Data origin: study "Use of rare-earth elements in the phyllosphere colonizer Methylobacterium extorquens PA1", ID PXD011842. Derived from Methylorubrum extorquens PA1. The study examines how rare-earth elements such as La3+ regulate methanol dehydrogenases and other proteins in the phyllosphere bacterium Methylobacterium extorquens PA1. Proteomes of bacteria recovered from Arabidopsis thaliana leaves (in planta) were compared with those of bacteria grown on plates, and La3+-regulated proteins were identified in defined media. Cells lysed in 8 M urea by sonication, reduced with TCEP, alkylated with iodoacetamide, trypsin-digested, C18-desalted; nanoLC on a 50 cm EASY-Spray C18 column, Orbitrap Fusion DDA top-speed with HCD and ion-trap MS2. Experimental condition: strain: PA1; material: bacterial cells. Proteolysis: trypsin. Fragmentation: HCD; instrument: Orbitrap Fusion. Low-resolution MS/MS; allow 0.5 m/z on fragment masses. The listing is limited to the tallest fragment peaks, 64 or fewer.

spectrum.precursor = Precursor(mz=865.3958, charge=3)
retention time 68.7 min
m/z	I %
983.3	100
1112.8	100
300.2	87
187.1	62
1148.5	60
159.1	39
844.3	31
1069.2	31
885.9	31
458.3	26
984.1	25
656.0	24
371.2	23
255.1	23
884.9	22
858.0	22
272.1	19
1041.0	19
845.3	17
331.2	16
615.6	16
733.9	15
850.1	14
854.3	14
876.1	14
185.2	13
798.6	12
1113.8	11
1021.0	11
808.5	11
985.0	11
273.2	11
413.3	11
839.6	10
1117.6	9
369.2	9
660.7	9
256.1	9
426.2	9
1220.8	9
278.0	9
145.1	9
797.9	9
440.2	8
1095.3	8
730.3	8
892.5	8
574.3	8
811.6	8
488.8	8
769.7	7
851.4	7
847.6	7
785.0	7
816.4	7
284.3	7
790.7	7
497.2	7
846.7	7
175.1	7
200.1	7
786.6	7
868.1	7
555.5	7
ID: DALASGDPVAAENYFQHGEHYFR, probability 0.90
Calculated monoisotopic mass: 2593.1622 Da; Precursor error: +1.3 ppm; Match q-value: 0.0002
Peaks accounted for: y1 = 175.1, y6 = 808.5, y9 = 1220.8, y16++ = 983.3, y16+++ = 656.0, y17++ = 1041.0, y18++ = 1069.2, y19++ = 1112.8, b2 = 187.1, b3 = 300.2, b4 = 371.2, b5 = 458.3, y14-H2O++ = 876.1, b5-H2O = 440.2, b6-H2O = 497.2, b16-H2O++ = 816.4, a2 = 159.1, a3 = 272.1, y14++ or b17-H2O++ = 884.9